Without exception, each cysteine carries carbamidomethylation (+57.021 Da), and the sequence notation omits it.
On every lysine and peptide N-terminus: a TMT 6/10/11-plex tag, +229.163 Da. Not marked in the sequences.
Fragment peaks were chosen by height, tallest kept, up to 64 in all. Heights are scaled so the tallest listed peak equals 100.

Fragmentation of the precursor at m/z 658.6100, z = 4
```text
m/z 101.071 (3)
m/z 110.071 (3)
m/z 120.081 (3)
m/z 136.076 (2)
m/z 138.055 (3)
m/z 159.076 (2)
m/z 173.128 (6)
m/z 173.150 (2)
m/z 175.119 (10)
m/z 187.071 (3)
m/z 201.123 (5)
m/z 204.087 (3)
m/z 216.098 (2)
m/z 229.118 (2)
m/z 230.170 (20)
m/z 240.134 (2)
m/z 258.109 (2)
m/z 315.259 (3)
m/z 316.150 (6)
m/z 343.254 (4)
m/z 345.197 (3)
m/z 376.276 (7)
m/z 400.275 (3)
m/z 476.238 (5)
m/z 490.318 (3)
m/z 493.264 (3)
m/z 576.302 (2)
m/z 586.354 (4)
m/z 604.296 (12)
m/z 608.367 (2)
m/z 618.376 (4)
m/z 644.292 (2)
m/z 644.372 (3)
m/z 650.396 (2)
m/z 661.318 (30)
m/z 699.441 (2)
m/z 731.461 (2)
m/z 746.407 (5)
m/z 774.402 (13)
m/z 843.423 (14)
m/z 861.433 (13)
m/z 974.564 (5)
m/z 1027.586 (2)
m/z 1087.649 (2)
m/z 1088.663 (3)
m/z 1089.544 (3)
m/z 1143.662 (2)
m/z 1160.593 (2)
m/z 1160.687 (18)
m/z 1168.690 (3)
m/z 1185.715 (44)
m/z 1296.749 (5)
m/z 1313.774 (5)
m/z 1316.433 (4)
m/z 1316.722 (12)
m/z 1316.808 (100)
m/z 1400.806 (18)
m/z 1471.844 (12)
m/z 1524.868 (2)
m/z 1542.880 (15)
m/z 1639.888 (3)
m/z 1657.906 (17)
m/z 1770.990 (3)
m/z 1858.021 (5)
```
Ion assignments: y1 175.12 | y6 644.37 | y8 1088.66 | y9 1185.72 | y10 1313.77 | y11 1400.81 | y12 1471.84 | y13 1542.88 | y14 1657.91 | y15 1770.99 | y16 1858.02 | b1 345.20 | b2 476.24 | b3 604.30 | b4 661.32 | b5 774.40 | b6 861.43 | b8 1089.54 | y9-NH3 1168.69 | y10-NH3 1296.75 | y13-H2O 1524.87 | y14-H2O 1639.89 | b4-NH3 644.29 | b6-H2O 843.42 | a3 576.30 | a5 746.41 | int AS 159.08 | int LS-CO 173.13 | int DA 187.07 | int LS 201.12 | int SQ 216.10 | int LD 229.12 | int DAA 258.11 | int SLD 316.15 | immonium Q 101.07 | cleaved tag 230.17
Best hit: DMQGLSLDAASQPSKGGLLER
Probability: 99%
Modified residues: only the fixed ones | Bond coverage: 15 of 20 | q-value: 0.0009 | Protein match: Multivesicular body subunit 12A (MVB12A, Q96EY5) | Location: 165-185 | Species: Homo sapiens | Observed mass: 2630.411 Da | Order taken from the database: S14-K15, G16-E20

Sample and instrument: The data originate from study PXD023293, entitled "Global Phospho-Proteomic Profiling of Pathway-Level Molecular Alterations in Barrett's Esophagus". Taxonomy: Homo sapiens. Sample conditions: material: esophageal biopsy; multiplexed: Barrett's esophagus, paired adjacent normal and non-Barrett's control biopsies. The protein sample was treated with trypsin for digestion. Spectrometer: Q Exactive HF-X. These are deconvoluted peaks, so an ion of higher charge, the precursor included, can appear at its 1+ m/z.